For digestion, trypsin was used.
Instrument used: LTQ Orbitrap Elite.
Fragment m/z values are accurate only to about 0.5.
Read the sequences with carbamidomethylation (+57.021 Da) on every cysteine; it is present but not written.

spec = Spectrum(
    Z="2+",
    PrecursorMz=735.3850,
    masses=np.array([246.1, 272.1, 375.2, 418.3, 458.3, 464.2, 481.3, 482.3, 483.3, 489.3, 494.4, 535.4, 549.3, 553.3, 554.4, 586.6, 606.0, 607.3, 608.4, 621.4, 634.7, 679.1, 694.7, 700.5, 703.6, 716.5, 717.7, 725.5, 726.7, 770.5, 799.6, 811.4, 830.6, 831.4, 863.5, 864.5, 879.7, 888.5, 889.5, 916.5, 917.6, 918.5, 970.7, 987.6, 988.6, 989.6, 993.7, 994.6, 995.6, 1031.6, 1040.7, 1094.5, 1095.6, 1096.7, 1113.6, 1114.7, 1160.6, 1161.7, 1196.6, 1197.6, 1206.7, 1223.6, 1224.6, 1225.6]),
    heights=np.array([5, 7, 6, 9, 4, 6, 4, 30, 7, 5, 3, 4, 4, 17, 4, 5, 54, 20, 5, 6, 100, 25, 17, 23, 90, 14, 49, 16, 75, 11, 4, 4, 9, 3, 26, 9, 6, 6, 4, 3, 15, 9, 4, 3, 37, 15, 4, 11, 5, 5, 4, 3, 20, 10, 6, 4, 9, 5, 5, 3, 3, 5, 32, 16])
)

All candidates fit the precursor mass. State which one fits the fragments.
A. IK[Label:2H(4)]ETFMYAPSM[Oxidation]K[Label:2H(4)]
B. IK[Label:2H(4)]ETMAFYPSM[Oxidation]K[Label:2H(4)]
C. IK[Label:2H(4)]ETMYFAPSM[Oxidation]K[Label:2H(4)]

C
Matching the b and y ions to the spectrum gives 13 for A, 12 for B and 16 for C.

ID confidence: 99%
Assignments:
b3: 375.2
b4-H2O: 458.3
y4: 482.3
y4 13C: 483.3
y5-H2O: 535.4
y5: 553.3
y5 13C: 554.4
y11 2+: 679.1
y6: 700.5
p-H2O 2+: 726.7
b6: 770.5
y7: 863.5
y7 13C: 864.5
b7: 917.6
b7 13C: 918.5
b8-H2O: 970.7
b8: 988.6
b8 13C: 989.6
y8: 994.6
y8 13C: 995.6
y9: 1095.6
y9 13C: 1096.7
y10-H2O: 1206.7
y10: 1224.6
y10 13C: 1225.6